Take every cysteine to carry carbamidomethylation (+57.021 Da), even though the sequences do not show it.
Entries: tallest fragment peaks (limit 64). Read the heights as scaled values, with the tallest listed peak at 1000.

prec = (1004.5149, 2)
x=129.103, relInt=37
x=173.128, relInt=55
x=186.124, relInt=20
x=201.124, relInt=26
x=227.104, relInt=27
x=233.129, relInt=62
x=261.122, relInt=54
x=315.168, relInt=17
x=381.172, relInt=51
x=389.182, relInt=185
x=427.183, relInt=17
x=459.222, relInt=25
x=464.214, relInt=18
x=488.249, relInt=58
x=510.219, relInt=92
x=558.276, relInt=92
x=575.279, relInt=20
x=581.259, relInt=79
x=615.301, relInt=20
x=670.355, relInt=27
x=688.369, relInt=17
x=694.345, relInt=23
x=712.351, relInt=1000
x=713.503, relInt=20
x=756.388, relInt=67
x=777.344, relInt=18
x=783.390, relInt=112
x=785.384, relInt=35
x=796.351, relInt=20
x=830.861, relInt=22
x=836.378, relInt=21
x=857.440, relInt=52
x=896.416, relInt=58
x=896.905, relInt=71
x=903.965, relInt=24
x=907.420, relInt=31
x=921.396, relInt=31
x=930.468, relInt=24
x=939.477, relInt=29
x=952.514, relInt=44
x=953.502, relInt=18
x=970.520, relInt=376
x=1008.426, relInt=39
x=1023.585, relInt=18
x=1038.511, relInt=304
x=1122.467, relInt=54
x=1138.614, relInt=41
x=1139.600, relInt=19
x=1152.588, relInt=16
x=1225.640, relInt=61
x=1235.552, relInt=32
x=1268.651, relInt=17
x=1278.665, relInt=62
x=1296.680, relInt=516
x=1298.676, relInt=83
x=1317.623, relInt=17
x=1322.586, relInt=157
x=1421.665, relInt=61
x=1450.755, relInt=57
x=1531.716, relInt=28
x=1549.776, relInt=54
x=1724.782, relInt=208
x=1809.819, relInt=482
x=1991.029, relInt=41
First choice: GSEGKPSLTLPASAPGPEEAL (0.90)
Elemental formula: C87H142N22O32 | Calculated mass: 2007.0161 Da | Mass error: -0.4 ppm | Intensity explained: 59% | Backbone bonds with an ion: 9 of 20 | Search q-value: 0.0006 | Species: Homo sapiens
Identified fragments:
x=129.103, relInt=37, assignment=none
x=173.128, relInt=55, assignment=int. SL-CO
x=186.124, relInt=20, assignment=int. GK
x=201.124, relInt=26, assignment=int. SL
x=227.104, relInt=27, assignment=int. PE
x=233.129, relInt=62, assignment=none
x=261.122, relInt=54, assignment=none
x=315.168, relInt=17, assignment=int. EGK
x=381.172, relInt=51, assignment=none
x=389.182, relInt=185, assignment=none
x=427.183, relInt=17, assignment=int. PEEA
x=459.222, relInt=25, assignment=b5
x=464.214, relInt=18, assignment=none
x=488.249, relInt=58, assignment=none
x=510.219, relInt=92, assignment=int. PGPEE
x=558.276, relInt=92, assignment=y5
x=575.279, relInt=20, assignment=none
x=581.259, relInt=79, assignment=int. PGPEEA
x=615.301, relInt=20, assignment=y6
x=670.355, relInt=27, assignment=none
x=688.369, relInt=17, assignment=b15-H2O^2
x=694.345, relInt=23, assignment=y7-H2O
x=712.351, relInt=1000, assignment=y7
x=713.503, relInt=20, assignment=none
x=756.388, relInt=67, assignment=b8
x=777.344, relInt=18, assignment=none
x=783.390, relInt=112, assignment=y8
x=785.384, relInt=35, assignment=none
x=796.351, relInt=20, assignment=none
x=830.861, relInt=22, assignment=none
x=836.378, relInt=21, assignment=none
x=857.440, relInt=52, assignment=b9
x=896.416, relInt=58, assignment=none
x=896.905, relInt=71, assignment=none
x=903.965, relInt=24, assignment=none
x=907.420, relInt=31, assignment=none
x=921.396, relInt=31, assignment=none
x=930.468, relInt=24, assignment=none
x=939.477, relInt=29, assignment=none
x=952.514, relInt=44, assignment=b10-H2O
x=953.502, relInt=18, assignment=b10-NH3
x=970.520, relInt=376, assignment=b10
x=1008.426, relInt=39, assignment=none
x=1023.585, relInt=18, assignment=none
x=1038.511, relInt=304, assignment=y11
x=1122.467, relInt=54, assignment=none
x=1138.614, relInt=41, assignment=b12
x=1139.600, relInt=19, assignment=none
x=1152.588, relInt=16, assignment=none
x=1225.640, relInt=61, assignment=b13
x=1235.552, relInt=32, assignment=none
x=1268.651, relInt=17, assignment=none
x=1278.665, relInt=62, assignment=b14-H2O
x=1296.680, relInt=516, assignment=b14
x=1298.676, relInt=83, assignment=none
x=1317.623, relInt=17, assignment=none
x=1322.586, relInt=157, assignment=none
x=1421.665, relInt=61, assignment=none
x=1450.755, relInt=57, assignment=b16
x=1531.716, relInt=28, assignment=none
x=1549.776, relInt=54, assignment=none
x=1724.782, relInt=208, assignment=none
x=1809.819, relInt=482, assignment=none
x=1991.029, relInt=41, assignment=none

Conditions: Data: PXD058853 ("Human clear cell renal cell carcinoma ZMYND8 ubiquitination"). Organism(s): Homo sapiens. The study asks how the ubiquitin ligase adaptor SPOP modifies ZMYND8 in clear cell renal cell carcinoma and drives mTOR inhibitor resistance. For this dataset, tagged ZMYND8 was co-expressed with ubiquitin and SPOP in 293T cells and immunopurified (anti-HA or anti-Flag) to map ubiquitination sites. Sample details: strain: HEK293T; material: cell lysate immunoprecipitate; genotype: overexpression of tagged ZMYND8, ubiquitin and SPOP. Proteolytic enzyme: trypsin. Data acquired on LTQ Orbitrap Elite. Where isotope peaks gave a fragment's charge, it was converted to its singly charged m/z.